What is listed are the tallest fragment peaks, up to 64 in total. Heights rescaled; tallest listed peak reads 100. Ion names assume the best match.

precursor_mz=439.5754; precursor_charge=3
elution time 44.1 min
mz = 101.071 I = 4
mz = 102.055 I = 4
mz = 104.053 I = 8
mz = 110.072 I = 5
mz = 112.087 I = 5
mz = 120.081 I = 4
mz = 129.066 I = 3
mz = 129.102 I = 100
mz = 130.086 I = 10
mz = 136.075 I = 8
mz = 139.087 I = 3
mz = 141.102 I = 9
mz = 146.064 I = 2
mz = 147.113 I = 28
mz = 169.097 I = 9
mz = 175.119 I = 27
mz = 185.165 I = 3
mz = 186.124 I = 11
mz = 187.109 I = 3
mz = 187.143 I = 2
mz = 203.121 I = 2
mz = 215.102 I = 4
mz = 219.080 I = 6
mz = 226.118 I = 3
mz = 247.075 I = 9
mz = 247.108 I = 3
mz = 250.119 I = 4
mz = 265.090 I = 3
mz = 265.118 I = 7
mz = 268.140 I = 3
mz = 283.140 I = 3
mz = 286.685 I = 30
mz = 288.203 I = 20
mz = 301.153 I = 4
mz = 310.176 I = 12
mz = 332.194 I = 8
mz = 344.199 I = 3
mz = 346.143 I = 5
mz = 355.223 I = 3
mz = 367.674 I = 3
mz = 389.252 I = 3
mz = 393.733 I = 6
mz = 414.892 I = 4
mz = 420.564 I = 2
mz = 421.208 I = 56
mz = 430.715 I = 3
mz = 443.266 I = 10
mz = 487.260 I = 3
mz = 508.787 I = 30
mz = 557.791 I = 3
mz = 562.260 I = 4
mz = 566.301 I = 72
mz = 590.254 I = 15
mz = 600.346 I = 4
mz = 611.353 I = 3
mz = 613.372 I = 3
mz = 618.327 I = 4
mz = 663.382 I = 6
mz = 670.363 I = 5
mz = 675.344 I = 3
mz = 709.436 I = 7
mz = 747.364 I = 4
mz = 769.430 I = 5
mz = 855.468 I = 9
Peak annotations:
  175.119 y1 +R
  286.685 y4^2 +IQR
  344.199 y5^2 +D
  393.733 y6^2 +V
  443.266 y7^2 +V
  508.787 y8^2 +M
  566.301 y9^2 +D
  186.124 b2 +GK
  301.153 b3 +D
  670.363 y5-17
  769.430 y6-17
  557.791 y9-17^2
  169.097 b2-17
  283.140 b3-18
  421.208 b8-17^2
  187.109 VD-28 internal
  215.102 VD internal
  219.080 DM-28 internal
  247.075 DM internal
  346.143 DMV internal
  101.071 imm Q
  104.053 imm M
  112.087 imm R-17
Candidates, best first:
* GKDMVVDIQRR [confident]
Calculated mass: 1315.7031 Da | Mass error: +1.0 ppm | Intensity explained: 49% | Backbone bonds with an ion: 7 of 10 | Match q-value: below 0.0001 | Organism: Homo sapiens

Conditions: The study's record names Homo sapiens and Mus musculus. Enzyme: trypsin. MS instrument: Q Exactive.